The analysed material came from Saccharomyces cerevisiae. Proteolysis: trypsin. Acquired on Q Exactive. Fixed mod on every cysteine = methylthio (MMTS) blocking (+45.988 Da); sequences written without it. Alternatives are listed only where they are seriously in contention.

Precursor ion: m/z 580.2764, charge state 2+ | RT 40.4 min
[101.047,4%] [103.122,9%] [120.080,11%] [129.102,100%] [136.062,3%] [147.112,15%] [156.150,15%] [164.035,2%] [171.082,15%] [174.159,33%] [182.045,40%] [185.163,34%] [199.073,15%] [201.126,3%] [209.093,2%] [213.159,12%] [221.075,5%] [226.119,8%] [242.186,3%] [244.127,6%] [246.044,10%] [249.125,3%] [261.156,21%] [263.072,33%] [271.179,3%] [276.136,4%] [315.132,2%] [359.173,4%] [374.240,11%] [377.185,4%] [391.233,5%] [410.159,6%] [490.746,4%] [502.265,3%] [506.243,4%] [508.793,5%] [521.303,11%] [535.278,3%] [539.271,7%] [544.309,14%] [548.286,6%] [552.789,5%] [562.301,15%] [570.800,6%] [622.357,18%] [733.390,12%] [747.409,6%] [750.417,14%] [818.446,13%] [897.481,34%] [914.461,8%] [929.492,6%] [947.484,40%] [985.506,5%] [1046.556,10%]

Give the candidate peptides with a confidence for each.
DM(+15.99)FQTFLNK - very strong

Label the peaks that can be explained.
147.112 (y1) | 261.156 (y2) | 374.240 (y3) | 521.303 (y4) | 622.357 (y5) | 750.417 (y6) | 897.481 (y7) | 263.072 (b2) | 129.102 (y1-H2O) | 244.127 (y2-NH3) | 733.390 (y6-NH3) | 199.073 (b2-CH4SO) | 359.173 (internal FQT-H2O) | 377.185 (internal FQT) | 120.080 (immonium F)

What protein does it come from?
Glucan 1,3-beta-glucosidase 2 (EXG2, P52911), residues 232 to 240.

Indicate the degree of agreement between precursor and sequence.
The calculated m/z equals 580.2762; accordingly, the error equals +0.3 ppm.